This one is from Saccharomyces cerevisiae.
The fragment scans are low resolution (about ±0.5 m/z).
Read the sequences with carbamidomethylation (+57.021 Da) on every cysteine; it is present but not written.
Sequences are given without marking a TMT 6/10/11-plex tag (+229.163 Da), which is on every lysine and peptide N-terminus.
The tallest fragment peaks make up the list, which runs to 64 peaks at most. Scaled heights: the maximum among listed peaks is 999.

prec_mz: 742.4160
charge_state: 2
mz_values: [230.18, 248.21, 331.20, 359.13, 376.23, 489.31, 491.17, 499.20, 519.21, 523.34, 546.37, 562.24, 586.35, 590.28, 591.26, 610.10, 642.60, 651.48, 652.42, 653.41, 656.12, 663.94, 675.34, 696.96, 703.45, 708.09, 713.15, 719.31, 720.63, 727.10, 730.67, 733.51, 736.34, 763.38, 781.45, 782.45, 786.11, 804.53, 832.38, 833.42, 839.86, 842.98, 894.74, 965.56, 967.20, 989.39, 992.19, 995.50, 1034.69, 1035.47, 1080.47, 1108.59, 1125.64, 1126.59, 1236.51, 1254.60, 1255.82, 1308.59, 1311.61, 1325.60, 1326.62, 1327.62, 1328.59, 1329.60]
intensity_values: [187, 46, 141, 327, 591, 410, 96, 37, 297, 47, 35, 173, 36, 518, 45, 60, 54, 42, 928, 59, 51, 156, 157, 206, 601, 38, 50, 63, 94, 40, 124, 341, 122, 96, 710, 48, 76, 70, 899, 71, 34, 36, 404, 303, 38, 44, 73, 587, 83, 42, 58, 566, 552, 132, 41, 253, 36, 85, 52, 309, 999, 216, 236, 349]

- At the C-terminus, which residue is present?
  Lysine (K).

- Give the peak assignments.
  - y1, 376.23
- y2, 489.31
- y3, 652.42
- y4, 781.45
- y6, 965.56
- y7, 1125.64
- b1, 359.13
- b2, 519.21
- b3, 590.28
- b4, 703.45
- b5, 832.38
- b6, 995.50
- b7, 1108.59
- y4-18, 763.38
- a1, 331.20
- a2, 491.17
- a3, 562.24
- a4, 675.34
- a7, 1080.47
- precursor-18^2, 733.51
- b3+i, 591.26
- y3+i, 653.41
- y4+i, 782.45
- b5+i, 833.42
- y7+i, 1126.59

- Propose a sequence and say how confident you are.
  ECAIEYLK
Probability: 99%

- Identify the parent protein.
  Mitochondrial outer membrane protein OM14 (OM14, P38325), residues 28 to 35.

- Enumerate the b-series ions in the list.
  b1, b2, b3, b4, b5, b6 and b7.

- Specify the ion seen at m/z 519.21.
  Peak m/z 519.21 -> b2: the first 2 residues (EC), charge 1+.

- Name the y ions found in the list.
  y1, y2, y3, y4, y6 and y7.